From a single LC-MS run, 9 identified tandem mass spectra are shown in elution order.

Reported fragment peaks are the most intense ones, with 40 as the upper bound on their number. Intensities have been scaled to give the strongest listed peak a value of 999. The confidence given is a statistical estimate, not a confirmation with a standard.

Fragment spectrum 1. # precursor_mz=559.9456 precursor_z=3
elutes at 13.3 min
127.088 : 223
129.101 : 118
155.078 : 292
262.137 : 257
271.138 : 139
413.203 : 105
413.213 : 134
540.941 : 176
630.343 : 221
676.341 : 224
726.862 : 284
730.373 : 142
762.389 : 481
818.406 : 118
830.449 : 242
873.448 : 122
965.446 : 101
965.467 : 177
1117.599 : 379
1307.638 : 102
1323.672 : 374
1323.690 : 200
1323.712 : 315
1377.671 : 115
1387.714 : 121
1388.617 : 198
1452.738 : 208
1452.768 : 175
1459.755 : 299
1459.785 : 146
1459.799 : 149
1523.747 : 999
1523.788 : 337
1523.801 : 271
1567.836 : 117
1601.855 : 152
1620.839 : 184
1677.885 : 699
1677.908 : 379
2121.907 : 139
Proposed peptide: GPAELRSFNM[Oxidation]PSLDK
Probability: 0.90
Modifications: oxidation on M10
Error: -2.5 ppm
Precursor neutral mass: 1676.815 Da
Annotation: 127.09 -> a2 | 129.10 -> y1-H2O | 262.14 -> y2 | 413.20 -> PSLD internal | 540.94 -> y14+++ | 726.86 -> y12++ | 762.39 -> y13++ | 1323.67 -> y11 | 1452.74 -> y12 | 1459.76 -> y13-CH4SO | 1523.75 -> y13

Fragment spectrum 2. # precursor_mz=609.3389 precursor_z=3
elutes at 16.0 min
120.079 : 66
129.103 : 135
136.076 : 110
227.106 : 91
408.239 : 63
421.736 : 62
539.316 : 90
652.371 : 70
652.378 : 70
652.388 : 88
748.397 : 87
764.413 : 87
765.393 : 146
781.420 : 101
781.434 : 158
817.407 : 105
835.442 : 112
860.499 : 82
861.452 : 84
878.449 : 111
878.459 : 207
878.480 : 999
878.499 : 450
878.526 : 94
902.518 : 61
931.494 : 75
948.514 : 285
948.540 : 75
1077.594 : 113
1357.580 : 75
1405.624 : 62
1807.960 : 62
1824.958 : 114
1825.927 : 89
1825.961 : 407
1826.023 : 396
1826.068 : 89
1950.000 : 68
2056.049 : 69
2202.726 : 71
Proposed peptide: KTLNQYSIPEINHRL
Probability: 0.90
Modifications: none
Error: +5.6 ppm
Source protein: Carbohydrate sulfotransferase 11 (CHST11, Q9NPF2)
Precursor neutral mass: 1824.995 Da
Annotation: 136.08 -> Imm-Y | 408.24 -> y3-NH3 | 652.39 -> y5 | 748.40 -> b6 | 764.41 -> y6-NH3 | 781.43 -> y6 | 817.41 -> b7-H2O | 835.44 -> b7 | 861.45 -> y7-NH3 | 878.48 -> y7 | 931.49 -> b8-NH3 | 948.51 -> b8

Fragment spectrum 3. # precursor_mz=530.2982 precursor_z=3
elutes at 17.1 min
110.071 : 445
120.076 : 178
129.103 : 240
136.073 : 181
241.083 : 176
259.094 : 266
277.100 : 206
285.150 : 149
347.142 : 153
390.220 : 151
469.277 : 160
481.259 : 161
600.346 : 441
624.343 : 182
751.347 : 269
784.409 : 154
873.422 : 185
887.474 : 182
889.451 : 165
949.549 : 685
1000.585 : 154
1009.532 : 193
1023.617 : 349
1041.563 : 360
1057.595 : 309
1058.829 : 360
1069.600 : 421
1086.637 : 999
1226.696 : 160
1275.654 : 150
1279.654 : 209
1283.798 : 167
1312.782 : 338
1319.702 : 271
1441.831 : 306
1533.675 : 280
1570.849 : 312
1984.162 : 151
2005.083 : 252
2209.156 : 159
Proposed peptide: KAISLEHAVHIIEE
Probability: 0.90
Modifications: none
Error: +6.7 ppm
Source protein: Semaphorin-4D (SEMA4D, Q92854)
Precursor neutral mass: 1587.873 Da
Annotation: 110.07 -> Imm-H | 259.09 -> y2-H2O | 277.10 -> y2 | 390.22 -> b7++ | 600.35 -> b11++ | 949.55 -> b9 | 1069.60 -> b10-NH3 | 1312.78 -> b12 | 1441.83 -> b13

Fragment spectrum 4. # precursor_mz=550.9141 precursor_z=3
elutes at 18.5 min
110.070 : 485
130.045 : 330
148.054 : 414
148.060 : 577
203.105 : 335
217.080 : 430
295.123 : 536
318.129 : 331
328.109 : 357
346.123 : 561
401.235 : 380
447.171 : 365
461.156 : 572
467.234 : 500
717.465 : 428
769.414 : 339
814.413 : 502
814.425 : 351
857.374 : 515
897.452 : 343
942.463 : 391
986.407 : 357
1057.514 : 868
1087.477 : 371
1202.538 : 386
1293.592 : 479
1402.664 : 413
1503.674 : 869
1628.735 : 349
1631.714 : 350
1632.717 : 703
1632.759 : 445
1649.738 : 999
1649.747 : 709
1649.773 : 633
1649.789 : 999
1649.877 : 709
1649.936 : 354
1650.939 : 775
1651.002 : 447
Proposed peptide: SLLSHEFQDETDTE
Probability: 0.90
Modifications: none
Error: +9.0 ppm
Source protein: Carboxypeptidase D (CPD, O75976)
Precursor neutral mass: 1649.720 Da
Annotation: 110.07 -> Imm-H | 148.06 -> y1 | 318.13 -> TDT internal | 346.12 -> y3-H2O | 401.24 -> b4 | 447.17 -> y4-H2O | 814.41 -> b7 | 942.46 -> b8 | 1057.51 -> b9 | 1503.67 -> b13

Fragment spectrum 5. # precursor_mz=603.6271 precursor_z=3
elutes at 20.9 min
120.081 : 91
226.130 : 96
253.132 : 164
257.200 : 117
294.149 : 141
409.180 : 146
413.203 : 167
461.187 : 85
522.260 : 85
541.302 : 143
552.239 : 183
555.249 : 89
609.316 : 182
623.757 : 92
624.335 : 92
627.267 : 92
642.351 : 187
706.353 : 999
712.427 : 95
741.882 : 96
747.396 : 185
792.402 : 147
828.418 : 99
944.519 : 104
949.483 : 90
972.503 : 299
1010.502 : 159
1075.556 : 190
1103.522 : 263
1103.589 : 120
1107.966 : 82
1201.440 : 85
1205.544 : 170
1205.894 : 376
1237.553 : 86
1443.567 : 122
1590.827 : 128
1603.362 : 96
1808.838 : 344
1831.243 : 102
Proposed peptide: GPAELRSFNMPSLDKM[Oxidation]
Probability: 0.90
Modifications: oxidation on M16
Error: -0.1 ppm
Precursor neutral mass: 1807.859 Da
Annotation: 120.08 -> Imm-F | 294.15 -> y2 | 409.18 -> y3 | 413.20 -> PSLD internal | 522.26 -> y4 | 541.30 -> PSLDK internal | 624.34 -> b6 | 642.35 -> y6-CH4SO | 706.35 -> y6 | 972.50 -> b9 | 1103.52 -> b10

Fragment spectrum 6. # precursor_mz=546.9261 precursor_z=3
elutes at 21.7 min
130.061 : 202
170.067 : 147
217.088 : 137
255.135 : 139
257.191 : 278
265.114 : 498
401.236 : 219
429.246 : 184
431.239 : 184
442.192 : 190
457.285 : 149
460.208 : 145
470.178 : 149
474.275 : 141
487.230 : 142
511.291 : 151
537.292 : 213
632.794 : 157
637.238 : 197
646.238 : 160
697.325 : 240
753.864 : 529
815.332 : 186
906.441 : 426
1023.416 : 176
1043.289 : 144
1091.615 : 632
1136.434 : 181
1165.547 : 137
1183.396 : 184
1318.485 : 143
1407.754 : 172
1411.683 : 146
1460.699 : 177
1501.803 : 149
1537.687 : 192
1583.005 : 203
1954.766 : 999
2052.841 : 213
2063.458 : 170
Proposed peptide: KIDFSEWKDDELN
Probability: 0.90
Modifications: none
Error: -0.5 ppm
Source protein: E3 ubiquitin-protein ligase MGRN1 (MGRN1, O60291)
Precursor neutral mass: 1637.756 Da
Annotation: 460.21 -> y7++ | 632.79 -> b10++ | 697.33 -> b11++ | 753.86 -> b12++ | 906.44 -> b7

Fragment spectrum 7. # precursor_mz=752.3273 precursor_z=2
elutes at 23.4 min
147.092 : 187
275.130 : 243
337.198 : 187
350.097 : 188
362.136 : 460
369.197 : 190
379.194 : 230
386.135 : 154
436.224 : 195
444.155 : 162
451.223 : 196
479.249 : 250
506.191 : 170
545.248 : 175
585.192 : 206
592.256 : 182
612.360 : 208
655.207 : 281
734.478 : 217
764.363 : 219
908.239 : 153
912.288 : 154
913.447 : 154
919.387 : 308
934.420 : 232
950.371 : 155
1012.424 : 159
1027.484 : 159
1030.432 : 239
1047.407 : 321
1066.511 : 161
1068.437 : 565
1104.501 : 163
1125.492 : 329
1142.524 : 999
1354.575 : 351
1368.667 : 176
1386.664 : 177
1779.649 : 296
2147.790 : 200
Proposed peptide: [Gln->pyro-Glu]-QPVAGPGHWNDPDM
Probability: 0.90
Modifications: cyclisation to pyroglutamate on the N-terminus
Error: +10.1 ppm
Source protein: Alpha-N-acetylgalactosaminidase (NAGA, P17050)
Precursor neutral mass: 1502.640 Da
Annotation: 362.14 -> y3 | 379.19 -> b4 | 436.22 -> b5 | 913.45 -> b9 | 1027.48 -> b10 | 1068.44 -> y9 | 1125.49 -> b11-NH3 | 1142.52 -> b11 | 1354.58 -> b13

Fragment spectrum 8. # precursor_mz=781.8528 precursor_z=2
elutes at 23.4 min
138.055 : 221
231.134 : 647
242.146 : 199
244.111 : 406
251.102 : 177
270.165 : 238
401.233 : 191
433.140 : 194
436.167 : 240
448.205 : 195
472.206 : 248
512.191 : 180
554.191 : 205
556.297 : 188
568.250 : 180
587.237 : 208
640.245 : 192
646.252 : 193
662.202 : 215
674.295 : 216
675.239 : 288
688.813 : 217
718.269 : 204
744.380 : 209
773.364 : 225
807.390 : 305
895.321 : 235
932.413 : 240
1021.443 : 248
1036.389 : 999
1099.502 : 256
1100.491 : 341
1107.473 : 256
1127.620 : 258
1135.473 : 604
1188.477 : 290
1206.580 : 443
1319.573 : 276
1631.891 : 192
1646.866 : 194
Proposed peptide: DLDQDGYNDVAIGAP
Probability: 0.90
Modifications: none
Error: +0.9 ppm
Source protein: Integrin alpha-5 (ITGA5, P08648)
Precursor neutral mass: 1561.691 Da
Annotation: 472.21 -> b4 | 587.24 -> b5 | 1036.39 -> b9 | 1135.47 -> b10 | 1188.48 -> b11-H2O | 1319.57 -> b12

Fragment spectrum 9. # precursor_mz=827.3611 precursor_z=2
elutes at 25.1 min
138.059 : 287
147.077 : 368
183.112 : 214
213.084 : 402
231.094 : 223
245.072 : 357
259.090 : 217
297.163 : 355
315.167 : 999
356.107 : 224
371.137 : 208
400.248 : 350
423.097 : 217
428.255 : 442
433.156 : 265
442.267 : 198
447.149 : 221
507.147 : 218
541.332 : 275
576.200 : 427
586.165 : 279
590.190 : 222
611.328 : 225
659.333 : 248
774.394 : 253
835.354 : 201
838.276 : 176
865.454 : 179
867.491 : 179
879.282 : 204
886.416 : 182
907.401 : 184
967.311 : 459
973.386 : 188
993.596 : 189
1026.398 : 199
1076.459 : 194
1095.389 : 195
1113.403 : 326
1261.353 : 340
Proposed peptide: VTNIISFDDEEDEQ
Probability: 0.90
Modifications: none
Error: +1.4 ppm
Precursor neutral mass: 1652.708 Da
Annotation: 147.08 -> y1 | 183.11 -> b2-H2O | 259.09 -> y2-NH3 | 315.17 -> b3 | 428.26 -> b4 | 442.27 -> TNII internal | 541.33 -> b5 | 611.33 -> b6-NH3 | 879.28 -> y7 | 1095.39 -> y9-H2O | 1113.40 -> y9

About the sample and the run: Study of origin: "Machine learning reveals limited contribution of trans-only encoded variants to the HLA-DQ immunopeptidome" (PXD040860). The specimen is from Homo sapiens. Enzyme field: none; sample not digested. The instrument used was TripleTOF 5600.